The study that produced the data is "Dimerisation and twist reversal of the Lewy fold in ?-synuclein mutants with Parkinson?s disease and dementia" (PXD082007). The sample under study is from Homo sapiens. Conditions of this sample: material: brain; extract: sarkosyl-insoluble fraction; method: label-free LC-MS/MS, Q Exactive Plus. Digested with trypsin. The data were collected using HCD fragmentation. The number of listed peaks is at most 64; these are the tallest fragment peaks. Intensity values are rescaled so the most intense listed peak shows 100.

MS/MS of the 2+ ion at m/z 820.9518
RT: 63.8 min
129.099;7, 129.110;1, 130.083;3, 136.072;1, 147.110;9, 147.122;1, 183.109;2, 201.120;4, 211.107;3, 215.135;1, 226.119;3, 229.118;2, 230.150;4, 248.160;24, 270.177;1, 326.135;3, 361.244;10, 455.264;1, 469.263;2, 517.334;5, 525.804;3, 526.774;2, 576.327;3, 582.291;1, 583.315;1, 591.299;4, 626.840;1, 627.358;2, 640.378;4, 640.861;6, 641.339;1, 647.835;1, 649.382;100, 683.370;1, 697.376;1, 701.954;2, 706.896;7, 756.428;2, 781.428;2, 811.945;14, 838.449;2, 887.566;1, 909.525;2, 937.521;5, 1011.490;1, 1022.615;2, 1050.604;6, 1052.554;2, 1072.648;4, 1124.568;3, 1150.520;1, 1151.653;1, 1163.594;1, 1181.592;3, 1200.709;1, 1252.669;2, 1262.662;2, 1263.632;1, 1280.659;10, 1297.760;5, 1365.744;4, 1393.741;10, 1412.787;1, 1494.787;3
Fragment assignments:
y2 +TK 248.160
y3 +I 361.244
y5 +GV 517.334
y8 +RTI 887.566
y10 +GQ 1072.648
y11 +Q 1200.709
y12 +P 1297.760
y12 2+ 649.382
y13 +D 1412.787
y13 2+ 706.896
y14 2+ +V 756.428
b2 +EV 229.118
b9 1011.490
b10 +I 1124.568
b11 +G 1181.592
b11 2+ 591.299
b12 +V 1280.659
b13 +I 1393.741
b13 2+ 697.376
b14 +T 1494.787
y2-H2O 230.150
y12-H2O 2+ 640.378
b2-H2O 211.107
b3-H2O 326.135
b11-H2O 2+ 582.291
b12-NH3 1263.632
a12 1252.669
a13 1365.744
precursor-H2O 2+ 811.945
PQ internal 226.119
Hits: {"EVDPQGQRTIGVITK": 0.99}
Mods: none | Formula: C70H121N21O24 | Monoisotopic mass: 1639.8893 Da | Error: -0.2 ppm | Share of listed intensity explained: 74% | Bonds covered: 12 of 14 | From protein: Dynamin-1 (DNM1, Q05193) | Protein positions: 192-206 | Precursor neutral mass: 1639.889 Da | Residues the ladder does not order: G6-Q7, R8-T9